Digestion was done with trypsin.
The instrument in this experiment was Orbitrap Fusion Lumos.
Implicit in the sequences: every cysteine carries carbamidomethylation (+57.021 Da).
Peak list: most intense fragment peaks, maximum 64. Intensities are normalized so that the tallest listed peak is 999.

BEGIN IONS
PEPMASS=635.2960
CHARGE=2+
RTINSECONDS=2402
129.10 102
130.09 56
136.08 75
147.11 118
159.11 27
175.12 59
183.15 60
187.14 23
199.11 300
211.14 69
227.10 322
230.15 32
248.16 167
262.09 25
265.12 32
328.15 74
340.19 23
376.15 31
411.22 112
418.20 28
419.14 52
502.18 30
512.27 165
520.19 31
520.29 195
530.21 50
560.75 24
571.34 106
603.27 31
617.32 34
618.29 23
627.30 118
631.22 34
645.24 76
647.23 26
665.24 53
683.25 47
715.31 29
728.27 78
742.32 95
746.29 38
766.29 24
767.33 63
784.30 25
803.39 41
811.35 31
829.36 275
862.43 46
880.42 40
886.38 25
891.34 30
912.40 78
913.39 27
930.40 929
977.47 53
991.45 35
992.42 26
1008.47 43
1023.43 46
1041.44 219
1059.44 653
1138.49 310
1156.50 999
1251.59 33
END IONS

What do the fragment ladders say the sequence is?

Precursor m/z = 635.2960, charge = 2+, neutral mass = 1268.577 Da.

Stepping through the y ions from the C-terminus, beginning from water plus a proton (19.018):
y1 147.11: +128.09 = K
y2 248.16: +101.05 = T
y3 411.22: +163.06 = Y
y4 512.27: +101.05 = T
y5 627.30: +115.03 = D
y6 742.32: +115.02 = D
y7 829.36: +87.04 = S
y8 930.40: +101.04 = T
y9 1059.44: +129.04 = E
y10 1156.50: +97.06 = P
Interval from the last y ion to the full peptide (MH+): 113.08 = L/I

Reading the b ions from the N-terminus, with a proton (1.007) as the start:
b2 211.14: +210.13 = maybe L/I + P; order not shown
b3 340.19: +129.05 = E

Matched peptide: IPETSDDTYTK. Calculated mass: 1268.577 Da. Telling L from I takes more than these masses.

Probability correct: 0.99
Annotation: 147.11 (y1); 248.16 (y2); 411.22 (y3); 512.27 (y4); 627.30 (y5); 742.32 (y6); 829.36 (y7); 930.40 (y8); 1059.44 (y9); 1156.50 (y10); 211.14 (b2); 340.19 (b3); 129.10 (y1-H2O); 130.09 (y1-NH3); 230.15 (y2-H2O); 811.35 (y7-H2O); 912.40 (y8-H2O); 1041.44 (y9-H2O); 1138.49 (y10-H2O); 183.15 (a2); 199.11 (internal PE-CO); 227.10 (internal PE); 265.12 (internal TY); 328.15 (internal PET); 419.14 (internal TSDD); 530.21 (internal PETSD); 645.24 (internal PETSDD); 136.08 (Imm-Y)